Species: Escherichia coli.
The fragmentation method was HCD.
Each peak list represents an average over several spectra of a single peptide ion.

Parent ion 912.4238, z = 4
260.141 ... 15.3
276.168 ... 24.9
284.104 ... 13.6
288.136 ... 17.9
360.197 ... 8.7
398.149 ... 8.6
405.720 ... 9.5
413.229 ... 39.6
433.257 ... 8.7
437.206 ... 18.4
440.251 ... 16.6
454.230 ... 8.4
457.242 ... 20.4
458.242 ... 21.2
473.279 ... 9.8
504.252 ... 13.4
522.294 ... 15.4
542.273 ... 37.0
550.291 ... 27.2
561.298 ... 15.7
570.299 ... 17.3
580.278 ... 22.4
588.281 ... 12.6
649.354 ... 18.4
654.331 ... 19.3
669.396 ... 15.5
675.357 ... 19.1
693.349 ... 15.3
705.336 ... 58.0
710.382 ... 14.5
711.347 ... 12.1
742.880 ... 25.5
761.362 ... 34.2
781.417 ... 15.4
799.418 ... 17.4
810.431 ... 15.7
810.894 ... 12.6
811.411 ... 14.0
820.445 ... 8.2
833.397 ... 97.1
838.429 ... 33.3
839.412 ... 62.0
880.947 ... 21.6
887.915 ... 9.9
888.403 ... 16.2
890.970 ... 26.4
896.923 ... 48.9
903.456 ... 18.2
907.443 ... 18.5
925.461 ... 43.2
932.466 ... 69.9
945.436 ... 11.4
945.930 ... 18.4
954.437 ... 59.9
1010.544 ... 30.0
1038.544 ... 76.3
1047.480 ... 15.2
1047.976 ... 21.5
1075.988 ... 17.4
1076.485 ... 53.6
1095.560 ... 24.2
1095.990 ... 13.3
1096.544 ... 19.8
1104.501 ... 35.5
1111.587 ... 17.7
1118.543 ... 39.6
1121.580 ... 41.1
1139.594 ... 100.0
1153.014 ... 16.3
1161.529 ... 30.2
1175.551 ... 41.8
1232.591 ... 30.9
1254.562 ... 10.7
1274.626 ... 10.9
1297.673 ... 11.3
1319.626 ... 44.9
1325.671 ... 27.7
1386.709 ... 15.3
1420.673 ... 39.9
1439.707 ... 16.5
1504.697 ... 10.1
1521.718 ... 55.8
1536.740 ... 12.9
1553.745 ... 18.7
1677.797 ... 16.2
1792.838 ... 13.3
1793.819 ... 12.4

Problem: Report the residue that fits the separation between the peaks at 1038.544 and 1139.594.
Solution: Spacing 101.050 -> threonine (T), residue mass 101.048.

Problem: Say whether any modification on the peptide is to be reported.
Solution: Yes, as follows: deamidation on N16.

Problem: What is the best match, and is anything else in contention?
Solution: LYRQNYSLTWNGGWDN(deam)GVTTSNWVQYEHTR (99%)

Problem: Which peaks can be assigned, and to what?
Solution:
internal TW-CO	260.141
y(2)+	276.168
internal TW	288.136
y(3)+	413.229
b(3)+	433.257
b(7)-H2O++	454.230
y(4)+	542.273
b(9)++	570.299
b(10)-H2O++	654.331
b(5)+	675.357
y(5)+	705.336
y(12)++	761.362
a(6)+	810.431
y(13)++	810.894
y(6)+	833.397
b(6)+	838.429
y(14)++	839.412
y(15)-H2O++	887.915
y(15)-NH3++	888.403
y(15)++	896.923
b(7)-H2O+	907.443
b(7)+	925.461
y(7)+	932.466
y(16)-H2O++	945.436
y(16)-NH3++	945.930
y(16)++	954.437
a(8)+	1010.544
b(8)+	1038.544
y(17)++	1047.480
y(17)++ isotope	1047.976
y(18)++	1075.988
y(19)-NH3++	1095.990
y(19)++	1104.501
a(9)+	1111.587
y(8)+	1118.543
b(9)-H2O+	1121.580
b(9)+	1139.594
y(20)-NH3++	1153.014
y(20)++	1161.529
y(9)+	1232.591
y(21)++	1254.562
a(10)+	1297.673
y(10)+	1319.626
b(10)+	1325.671
y(11)+	1420.673
b(11)+	1439.707
y(12)-NH3+	1504.697
y(12)+	1521.718
b(13)-NH3+	1536.740
b(13)+	1553.745
y(14)+	1677.797
y(15)+	1792.838
y(15)+ isotope	1793.819

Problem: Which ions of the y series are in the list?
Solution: y2, y3, y4, y5, y6, y7, y8, y9, y10, y11, y12, y13, y14, y15, y16, y17, y18, y19, y20 and y21.

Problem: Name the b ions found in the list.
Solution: b3, b5, b6, b7, b8, b9, b10, b11 and b13.

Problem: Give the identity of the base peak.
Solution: m/z 1139.594 is assigned as b(9)+, that is, the first 9 residues (LYRQNYSLT), charge 1+.